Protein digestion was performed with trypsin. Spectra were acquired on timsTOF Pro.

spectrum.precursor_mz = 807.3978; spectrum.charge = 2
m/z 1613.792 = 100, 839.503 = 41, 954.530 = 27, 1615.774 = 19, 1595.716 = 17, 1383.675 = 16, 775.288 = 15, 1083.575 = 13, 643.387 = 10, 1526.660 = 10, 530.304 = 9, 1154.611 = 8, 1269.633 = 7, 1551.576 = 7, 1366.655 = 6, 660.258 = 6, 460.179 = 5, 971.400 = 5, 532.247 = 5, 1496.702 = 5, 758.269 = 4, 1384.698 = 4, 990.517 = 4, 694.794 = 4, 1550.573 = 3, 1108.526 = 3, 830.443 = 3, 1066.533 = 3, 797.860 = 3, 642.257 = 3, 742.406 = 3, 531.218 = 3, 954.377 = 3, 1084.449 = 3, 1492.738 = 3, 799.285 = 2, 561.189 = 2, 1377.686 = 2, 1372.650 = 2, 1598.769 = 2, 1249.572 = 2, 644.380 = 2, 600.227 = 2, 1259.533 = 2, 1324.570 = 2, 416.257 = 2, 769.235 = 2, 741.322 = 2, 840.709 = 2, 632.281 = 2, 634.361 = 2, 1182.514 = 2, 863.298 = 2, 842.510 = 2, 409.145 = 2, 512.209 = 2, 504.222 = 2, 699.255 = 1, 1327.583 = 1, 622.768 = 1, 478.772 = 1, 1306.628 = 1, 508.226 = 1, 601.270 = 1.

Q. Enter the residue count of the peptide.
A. Residue count: 14.

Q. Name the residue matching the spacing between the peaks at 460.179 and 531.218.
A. Subtraction gives 71.039, which matches the residue mass of alanine (A) (71.037).

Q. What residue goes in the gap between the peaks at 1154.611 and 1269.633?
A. That is a gap of 115.022, so it matches aspartate (D) (residue mass 115.027).

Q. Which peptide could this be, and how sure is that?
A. MVNDAEDPVLNQIR
Conf.: very strong, 99%

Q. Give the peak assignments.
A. 416.257 is y3 +QIR | 530.304 is y4 +N | 643.387 is y5 +L | 839.503 is y7 +PV | 954.530 is y8 +D | 1083.575 is y9 +E | 1154.611 is y10 +A | 1269.633 is y11 +D | 1383.675 is y12 +N | 460.179 is b4 | 531.218 is b5 +A | 660.258 is b6 +E | 775.288 is b7 +D | 971.400 is b9 +PV | 1066.533 is y9-17 | 1366.655 is y12-17 | 642.257 is b6-18 | 758.269 is b7-17 | 954.377 is b9-17 | 1613.792 is p